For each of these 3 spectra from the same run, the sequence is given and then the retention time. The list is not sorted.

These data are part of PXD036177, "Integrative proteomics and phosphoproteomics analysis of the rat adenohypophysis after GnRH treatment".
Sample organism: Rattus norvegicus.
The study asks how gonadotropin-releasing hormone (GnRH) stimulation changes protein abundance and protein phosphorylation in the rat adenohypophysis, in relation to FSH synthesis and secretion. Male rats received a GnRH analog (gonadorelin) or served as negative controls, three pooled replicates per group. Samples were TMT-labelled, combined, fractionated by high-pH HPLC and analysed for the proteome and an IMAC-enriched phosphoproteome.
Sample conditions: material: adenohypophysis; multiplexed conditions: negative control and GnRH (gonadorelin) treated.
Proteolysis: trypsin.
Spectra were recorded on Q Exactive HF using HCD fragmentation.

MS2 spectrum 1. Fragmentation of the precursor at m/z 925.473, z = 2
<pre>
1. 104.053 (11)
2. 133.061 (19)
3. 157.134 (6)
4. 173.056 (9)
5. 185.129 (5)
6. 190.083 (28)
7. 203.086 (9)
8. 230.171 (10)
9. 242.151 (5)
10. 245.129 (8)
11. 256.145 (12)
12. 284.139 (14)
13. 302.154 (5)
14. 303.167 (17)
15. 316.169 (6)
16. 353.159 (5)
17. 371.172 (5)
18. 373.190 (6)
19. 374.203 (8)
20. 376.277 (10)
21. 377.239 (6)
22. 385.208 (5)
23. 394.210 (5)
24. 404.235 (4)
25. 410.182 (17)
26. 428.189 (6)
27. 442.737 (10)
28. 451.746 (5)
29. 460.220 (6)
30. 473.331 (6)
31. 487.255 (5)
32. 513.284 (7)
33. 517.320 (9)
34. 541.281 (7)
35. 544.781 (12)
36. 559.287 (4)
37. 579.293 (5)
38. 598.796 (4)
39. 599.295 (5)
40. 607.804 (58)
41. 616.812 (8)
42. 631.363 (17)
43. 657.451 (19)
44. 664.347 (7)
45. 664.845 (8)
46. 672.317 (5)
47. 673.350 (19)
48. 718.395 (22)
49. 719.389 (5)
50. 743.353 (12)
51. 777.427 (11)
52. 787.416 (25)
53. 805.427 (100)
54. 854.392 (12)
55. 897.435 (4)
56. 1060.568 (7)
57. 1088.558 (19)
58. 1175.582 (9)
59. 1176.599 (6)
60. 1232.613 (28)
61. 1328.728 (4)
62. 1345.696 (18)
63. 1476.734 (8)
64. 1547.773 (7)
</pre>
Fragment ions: y1 +N = 133.06; y2 +G = 190.08; y3 +L = 303.17; y4 +A = 374.20; b2 +(tmt)-SS = 404.24; b3 +L = 517.32; b4 +N = 631.36; b5 +S = 718.40; b6 +S = 805.43; b8 +PW = 1088.56; b9 +S = 1175.58; b10 +G = 1232.61; b11 +L = 1345.70; b12 +M = 1476.73; b13 +A = 1547.77; y2-NH3 = 173.06; b6-H2O = 787.42; a6 = 777.43; a8 = 1060.57; internal-AL-CO = 157.13; internal-AL = 185.13; internal-MA = 203.09; internal-ALG = 242.15; internal-PW-CO = 256.15; internal-PW = 284.14; internal-GLM = 302.15; internal-LMA = 316.17; internal-SPW-H2O = 353.16; internal-SPW = 371.17; internal-GLMA = 373.19; internal-PWSGL = 541.28; internal-PWSGLM = 672.32; imm. M = 104.05; intact tag = 230.17
Best hit: (tmt)-SSLNSSPWSGLMALGN [99%]
RT: 52.6 min

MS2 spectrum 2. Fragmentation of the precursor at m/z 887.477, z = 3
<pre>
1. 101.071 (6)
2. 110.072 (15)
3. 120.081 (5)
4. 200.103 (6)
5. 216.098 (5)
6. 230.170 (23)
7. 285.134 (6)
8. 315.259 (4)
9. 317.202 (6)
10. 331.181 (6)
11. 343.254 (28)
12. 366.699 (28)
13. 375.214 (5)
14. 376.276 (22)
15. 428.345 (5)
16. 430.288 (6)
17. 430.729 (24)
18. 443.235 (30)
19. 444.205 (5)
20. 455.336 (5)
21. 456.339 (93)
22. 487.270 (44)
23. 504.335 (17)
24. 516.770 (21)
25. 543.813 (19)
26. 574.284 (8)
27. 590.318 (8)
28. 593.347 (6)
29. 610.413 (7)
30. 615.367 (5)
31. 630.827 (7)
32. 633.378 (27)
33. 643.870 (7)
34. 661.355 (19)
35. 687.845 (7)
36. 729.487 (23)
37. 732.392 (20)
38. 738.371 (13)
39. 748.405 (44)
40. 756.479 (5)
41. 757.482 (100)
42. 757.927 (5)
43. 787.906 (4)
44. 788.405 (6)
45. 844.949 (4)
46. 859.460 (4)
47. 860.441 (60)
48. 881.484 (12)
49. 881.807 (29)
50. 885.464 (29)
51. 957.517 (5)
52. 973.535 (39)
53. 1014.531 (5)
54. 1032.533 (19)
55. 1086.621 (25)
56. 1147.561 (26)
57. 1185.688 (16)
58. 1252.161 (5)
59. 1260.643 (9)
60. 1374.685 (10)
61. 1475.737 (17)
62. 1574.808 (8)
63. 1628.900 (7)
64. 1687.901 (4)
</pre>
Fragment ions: y1 +K(tmt) = 376.28; y2 +Q = 504.34; y3 +E = 633.38; y4 +D = 748.41; y5 +H = 885.46; y5^2 = 443.24; y6 +F = 1032.53; y6^2 = 516.77; y7 +D = 1147.56; y7^2 = 574.28; y8 +L = 1260.64; y8^2 = 630.83; y9 +N = 1374.69; y9^2 = 687.85; y10 +T = 1475.74; y10^2 = 738.37; y11 +V = 1574.81; y11^2 = 787.91; y12 +L = 1687.90; b1 +(tmt)-S = 317.20; b2 +I = 430.29; b3 +C(cam) = 590.32; b4 +A = 661.36; b5 +A = 732.39; b7 +QI = 973.54; b8 +L = 1086.62; b9 +V = 1185.69; b13 = 1628.90; b16^2 +FHD = 1014.53; y3-H2O = 615.37; prec-NH3^3 = 881.81; internal-AQ = 200.10; internal-TN = 216.10; internal-FH = 285.13; imm. Q = 101.07; imm. H = 110.07; imm. F = 120.08; intact tag = 230.17; y11^2+i = 788.41
Best hit: (tmt)-SIC(cam)AAQILVTNLDFHDEQK(tmt) [99%]
RT: 48.5 min

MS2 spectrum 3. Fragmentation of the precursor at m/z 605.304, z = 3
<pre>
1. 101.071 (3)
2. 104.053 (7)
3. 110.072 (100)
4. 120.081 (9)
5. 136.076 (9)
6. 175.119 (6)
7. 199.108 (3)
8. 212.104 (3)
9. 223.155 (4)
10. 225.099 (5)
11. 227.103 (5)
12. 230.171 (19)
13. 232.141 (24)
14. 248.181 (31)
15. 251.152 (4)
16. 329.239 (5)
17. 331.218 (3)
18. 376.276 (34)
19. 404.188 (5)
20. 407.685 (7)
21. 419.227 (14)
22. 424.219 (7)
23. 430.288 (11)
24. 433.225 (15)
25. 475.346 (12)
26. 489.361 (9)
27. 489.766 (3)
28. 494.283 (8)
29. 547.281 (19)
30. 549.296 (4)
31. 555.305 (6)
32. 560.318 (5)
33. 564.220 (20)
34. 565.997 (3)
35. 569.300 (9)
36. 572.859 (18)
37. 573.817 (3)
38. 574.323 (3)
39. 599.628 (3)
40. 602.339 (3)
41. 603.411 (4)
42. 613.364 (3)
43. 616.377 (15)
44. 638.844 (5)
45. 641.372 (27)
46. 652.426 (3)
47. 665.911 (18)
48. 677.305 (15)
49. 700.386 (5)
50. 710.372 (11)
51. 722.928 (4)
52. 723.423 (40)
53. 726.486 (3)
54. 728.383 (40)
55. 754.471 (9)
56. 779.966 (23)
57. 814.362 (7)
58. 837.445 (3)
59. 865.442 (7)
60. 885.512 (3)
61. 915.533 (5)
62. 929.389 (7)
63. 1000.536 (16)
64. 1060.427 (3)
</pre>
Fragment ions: y1 +R = 175.12; y2 +G = 232.14; y4 +GN(deam) = 404.19; y5 +C(cam) = 564.22; y6 +L = 677.31; y7 +H = 814.36; y7^2 = 407.69; y8 +D = 929.39; y9 +M = 1060.43; b1 +(tmt)-V = 329.24; b2 +T = 430.29; b5 +PNL = 754.47; b6 +M = 885.51; b7 +D = 1000.54; b8^2 +H = 569.30; prec-NH3^3 = 599.63; imm. M = 104.05; imm. H = 110.07; intact tag = 230.17
Best hit: (tmt)-VTPNLMDHLC(cam)GN(deam)GR [95%]
RT: 37.7 min